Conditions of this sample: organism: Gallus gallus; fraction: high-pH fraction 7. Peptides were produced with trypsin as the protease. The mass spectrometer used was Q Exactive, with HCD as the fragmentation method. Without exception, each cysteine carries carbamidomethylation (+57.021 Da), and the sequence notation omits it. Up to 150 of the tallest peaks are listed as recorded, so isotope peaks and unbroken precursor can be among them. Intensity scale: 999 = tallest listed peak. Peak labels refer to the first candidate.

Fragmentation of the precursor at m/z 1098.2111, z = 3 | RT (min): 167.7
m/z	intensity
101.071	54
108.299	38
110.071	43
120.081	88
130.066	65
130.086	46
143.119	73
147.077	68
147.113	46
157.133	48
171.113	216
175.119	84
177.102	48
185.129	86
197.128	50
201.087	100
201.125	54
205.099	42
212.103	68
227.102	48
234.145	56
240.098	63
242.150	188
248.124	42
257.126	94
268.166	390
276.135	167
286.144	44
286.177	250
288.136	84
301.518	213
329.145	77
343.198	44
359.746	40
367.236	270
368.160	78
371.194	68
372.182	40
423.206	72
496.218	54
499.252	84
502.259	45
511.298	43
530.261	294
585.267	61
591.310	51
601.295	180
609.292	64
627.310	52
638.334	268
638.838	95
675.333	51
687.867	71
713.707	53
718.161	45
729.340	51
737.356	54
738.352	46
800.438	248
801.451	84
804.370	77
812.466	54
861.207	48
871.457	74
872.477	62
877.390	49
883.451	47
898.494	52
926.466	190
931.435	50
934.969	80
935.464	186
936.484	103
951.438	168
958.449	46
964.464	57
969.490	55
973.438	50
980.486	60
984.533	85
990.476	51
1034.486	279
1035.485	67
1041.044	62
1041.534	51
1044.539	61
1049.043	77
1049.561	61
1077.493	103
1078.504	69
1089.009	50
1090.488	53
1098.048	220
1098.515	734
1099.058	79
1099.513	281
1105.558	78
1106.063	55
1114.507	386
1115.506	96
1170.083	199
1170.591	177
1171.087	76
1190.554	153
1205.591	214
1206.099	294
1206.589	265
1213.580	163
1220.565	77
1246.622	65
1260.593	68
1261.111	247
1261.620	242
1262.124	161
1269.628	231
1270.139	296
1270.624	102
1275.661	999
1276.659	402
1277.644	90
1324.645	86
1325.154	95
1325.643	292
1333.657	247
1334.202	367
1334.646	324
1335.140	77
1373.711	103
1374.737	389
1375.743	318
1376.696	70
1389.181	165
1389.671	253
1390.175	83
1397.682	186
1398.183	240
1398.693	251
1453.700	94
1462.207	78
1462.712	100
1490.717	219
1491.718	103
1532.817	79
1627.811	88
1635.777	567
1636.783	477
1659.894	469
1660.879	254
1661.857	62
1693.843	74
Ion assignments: 101.071 (Q immonium); 110.071 (H immonium); 143.119 (a2); 171.113 (b2); 175.119 (y1); 242.150 (b3); 329.145 (int AEQ); 343.198 (a4); 371.194 (b4); 499.252 (b5); 530.261 (y4); 601.295 (y5); 609.292 (b6-H2O); 627.310 (b6); 729.340 (y6); 737.356 (b7-H2O); 926.466 (y17-NH3^2); 934.969 (y17^2); 973.438 (y8-NH3); 990.476 (y8); 1041.044 (y19^2); 1077.493 (y9); 1078.504 (y9+i); 1105.558 (y20^2); 1106.063 (y20^2+i); 1170.083 (y21^2); 1170.591 (y21^2+i); 1171.087 (y21^2+2i); 1205.591 (y22^2); 1206.099 (y22^2+i); 1261.111 (y23-NH3^2); 1261.620 (y23-NH3^2+i); 1262.124 (y23-NH3^2+2i); 1269.628 (y23^2); 1270.139 (y23^2+i); 1324.645 (y24-H2O^2); 1325.154 (y24-H2O^2+i); 1325.643 (b12); 1333.657 (y24^2); 1376.696 (y12); 1389.181 (y25-NH3^2); 1389.671 (y25-NH3^2+i); 1390.175 (y25-NH3^2+2i); 1397.682 (y25^2); 1398.183 (y25^2+i); 1398.693 (y25^2+2i); 1490.717 (y14); 1491.718 (y14+i); 1627.811 (y15)
Suggested sequence: GLAEQQQQAEELVQLHGGSVLSW[Trp->Kynurenin]AQAPEER
Confidence: fairly high
Chemical formula: C140H222N42O50
Monoisotopic mass: 3291.6120 Da
Mass error: -0.2 ppm
Cleavages seen: 21 of 29
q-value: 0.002
Organism: Gallus gallus
Measured neutral mass: 3291.611 Da
Stretches of unproven order: G1-L2, Q14-L15, S19-L21, W23-A24, P27-E29